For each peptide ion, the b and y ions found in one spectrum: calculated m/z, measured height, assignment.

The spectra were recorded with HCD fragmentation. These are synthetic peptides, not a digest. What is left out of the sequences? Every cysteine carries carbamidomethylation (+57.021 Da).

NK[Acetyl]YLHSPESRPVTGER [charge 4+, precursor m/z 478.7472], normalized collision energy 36
175.119 | 24 (y1); 181.095 | 3 (y3^2+); 285.156 | 20 (b2); 329.680 | 3 (y6^2+); 349.685 | 3 (b5^2+);
361.183 | 5 (y3); 376.532 | 14 (y10^3+); 448.219 | 7 (b3); 451.246 | 70 (y8^2+); 462.231 | 9 (y4);
488.923 | 1 (y13^3+); 515.767 | 17 (y9^2+); 543.278 | 3 (y14^3+); 561.299 | 5 (y5); 564.294 | 100 (y10^2+);
599.980 | 2 (y15^3+); 607.810 | 85 (y11^2+); 658.352 | 31 (y6); 676.339 | 39 (y12^2+); 732.881 | 11 (y13^2+);
814.413 | 3 (y14^2+)

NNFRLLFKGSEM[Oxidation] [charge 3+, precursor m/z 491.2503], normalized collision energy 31
166.053 | 100 (y1); 229.093 | 12 (b2); 266.635 | 8 (b4^2+); 439.149 | 8 (y4); 517.301 | 6 (b8^2+);
532.263 | 12 (b4); 548.795 | 17 (y9^2+); 567.244 | 19 (y5); 622.329 | 67 (y10^2+); 645.347 | 21 (b5);
653.849 | 4 (b11^2+); 679.350 | 46 (y11^2+); 714.313 | 44 (y6); 758.431 | 13 (b6); 905.499 | 10 (b7)

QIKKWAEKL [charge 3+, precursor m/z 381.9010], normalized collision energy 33
132.102 | 100 (y1); 260.197 | 97 (y2); 387.729 | 8 (y6^2+); 389.239 | 22 (y3); 442.753 | 28 (b7^2+);
451.777 | 16 (y7^2+); 460.277 | 55 (y4); 506.801 | 62 (b8^2+); 646.356 | 23 (y5); 774.451 | 13 (y6);
884.499 | 8 (b7)

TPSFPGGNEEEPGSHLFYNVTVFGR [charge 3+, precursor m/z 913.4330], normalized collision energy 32
175.119 | 11 (y1); 199.108 | 61 (b2); 232.140 | 12 (y2); 286.140 | 43 (b3); 379.209 | 19 (y3);
433.208 | 25 (b4); 478.277 | 12 (y4); 579.325 | 30 (y5); 676.859 | 8 (y11^2+); 678.393 | 14 (y6);
720.375 | 4 (y12^2+); 758.347 | 4 (b8); 762.323 | 6 (b15^2+); 792.436 | 30 (y7); 797.412 | 56 (y14^2+);
818.866 | 2 (b16^2+); 861.934 | 4 (y15^2+); 887.389 | 4 (b9); 926.455 | 6 (y16^2+); 955.500 | 49 (y8);
990.976 | 5 (y17^2+); 1047.998 | 4 (y18^2+); 1076.508 | 6 (y19^2+); 1080.487 | 2 (b20^2+); 1102.568 | 82 (y9);
1105.019 | 18 (y20^2+); 1131.011 | 1 (b21^2+); 1153.545 | 100 (y21^2+); 1215.652 | 40 (y10); 1227.080 | 4 (y22^2+);
1270.596 | 5 (y23^2+); 1352.711 | 13 (y11); 1439.743 | 5 (y12); 1496.765 | 6 (y13); 1593.817 | 63 (y14);
1722.860 | 6 (y15); 1851.902 | 2 (y16)